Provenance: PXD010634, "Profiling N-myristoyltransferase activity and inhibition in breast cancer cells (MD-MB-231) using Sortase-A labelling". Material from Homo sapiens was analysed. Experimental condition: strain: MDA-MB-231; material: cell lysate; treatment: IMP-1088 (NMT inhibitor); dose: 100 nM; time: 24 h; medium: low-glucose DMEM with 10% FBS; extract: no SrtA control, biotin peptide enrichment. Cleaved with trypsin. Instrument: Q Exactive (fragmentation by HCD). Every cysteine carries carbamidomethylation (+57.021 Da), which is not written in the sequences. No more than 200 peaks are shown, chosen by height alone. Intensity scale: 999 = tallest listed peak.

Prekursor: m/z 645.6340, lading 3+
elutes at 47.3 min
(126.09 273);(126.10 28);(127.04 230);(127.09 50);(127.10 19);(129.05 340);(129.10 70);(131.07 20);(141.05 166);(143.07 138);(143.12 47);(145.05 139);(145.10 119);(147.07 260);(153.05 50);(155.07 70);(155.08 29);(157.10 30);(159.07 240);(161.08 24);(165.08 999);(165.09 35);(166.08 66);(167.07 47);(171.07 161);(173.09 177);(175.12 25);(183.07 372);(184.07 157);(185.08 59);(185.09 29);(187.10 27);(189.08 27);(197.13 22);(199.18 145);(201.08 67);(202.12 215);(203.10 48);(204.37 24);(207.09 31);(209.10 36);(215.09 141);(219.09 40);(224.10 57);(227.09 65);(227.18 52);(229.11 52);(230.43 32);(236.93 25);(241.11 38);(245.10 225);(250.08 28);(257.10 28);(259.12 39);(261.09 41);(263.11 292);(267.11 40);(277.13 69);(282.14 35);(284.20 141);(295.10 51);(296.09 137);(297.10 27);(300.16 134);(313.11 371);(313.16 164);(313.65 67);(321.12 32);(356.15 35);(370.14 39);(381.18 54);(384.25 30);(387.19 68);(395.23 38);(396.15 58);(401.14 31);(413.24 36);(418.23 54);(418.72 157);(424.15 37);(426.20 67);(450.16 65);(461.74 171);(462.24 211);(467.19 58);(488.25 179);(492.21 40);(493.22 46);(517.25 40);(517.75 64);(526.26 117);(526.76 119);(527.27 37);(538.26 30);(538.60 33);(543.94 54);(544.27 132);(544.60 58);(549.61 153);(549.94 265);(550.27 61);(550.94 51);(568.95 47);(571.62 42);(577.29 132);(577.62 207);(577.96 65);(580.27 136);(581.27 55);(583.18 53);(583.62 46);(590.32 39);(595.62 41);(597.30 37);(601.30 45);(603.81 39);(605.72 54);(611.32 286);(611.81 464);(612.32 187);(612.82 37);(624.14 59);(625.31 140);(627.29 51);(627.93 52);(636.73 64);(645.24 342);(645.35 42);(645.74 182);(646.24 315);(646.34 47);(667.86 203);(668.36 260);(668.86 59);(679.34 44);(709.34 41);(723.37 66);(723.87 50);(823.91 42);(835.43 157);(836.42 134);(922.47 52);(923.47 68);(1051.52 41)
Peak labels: 175.12: y1; 836.42: y7; 418.72: y7^2; 923.47: y8; 462.24: y8^2; 526.76: y9^2; 577.29: y10^2; 259.12: b5^2; 517.75: y9-H2O^2; 207.09: b4-NH3^2; 627.29: b6-H2O
Peptide: GKDESQHTESM[Oxidation]VLQSSR
Certainty: 0.90
Molecular formula: C76H127N25O32S; Precursor error: +0.1 ppm; Share of listed intensity explained: 7%; Bonds covered: 6 of 16; From protein: mRNA export factor GLE1 (GLE1, Q53GS7); Position in protein: 108-124; Taxon: Homo sapiens; Measured neutral mass: 1933.880 Da